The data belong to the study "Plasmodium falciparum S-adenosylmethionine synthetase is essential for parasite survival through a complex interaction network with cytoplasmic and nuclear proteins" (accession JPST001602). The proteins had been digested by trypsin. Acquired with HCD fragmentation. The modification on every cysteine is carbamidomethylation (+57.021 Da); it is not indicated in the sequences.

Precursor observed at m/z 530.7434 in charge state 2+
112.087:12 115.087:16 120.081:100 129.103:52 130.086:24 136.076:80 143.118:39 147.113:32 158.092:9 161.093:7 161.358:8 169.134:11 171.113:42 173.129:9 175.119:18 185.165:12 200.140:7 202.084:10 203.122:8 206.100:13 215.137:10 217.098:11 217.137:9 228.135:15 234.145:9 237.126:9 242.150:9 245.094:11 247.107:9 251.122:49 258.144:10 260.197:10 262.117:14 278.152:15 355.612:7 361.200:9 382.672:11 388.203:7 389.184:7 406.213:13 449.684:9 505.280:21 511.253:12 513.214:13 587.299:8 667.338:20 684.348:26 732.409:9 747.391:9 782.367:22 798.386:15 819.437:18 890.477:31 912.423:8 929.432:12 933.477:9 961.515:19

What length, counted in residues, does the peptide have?
A total of 9 residues.

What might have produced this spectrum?
1. MFDGVYNSK (confident, 99%)

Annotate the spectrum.
* 120.081 = Imm-F
* 129.103 = y(1)-18
* 130.086 = y(1)-17
* 136.076 = Imm-Y
* 147.113 = y(1)
* 234.145 = y(2)
* 251.122 = a(2)
* 511.253 = y(4)
* 667.338 = y(6)
* 782.367 = y(7)
* 912.423 = y(8)-17
* 929.432 = y(8)

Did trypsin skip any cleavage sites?
Zero missed sites.

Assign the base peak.
The signal at m/z 120.081 corresponds to Imm-F, namely the immonium ion of phenylalanine.

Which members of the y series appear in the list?
y1, y2, y4, y6, y7 and y8.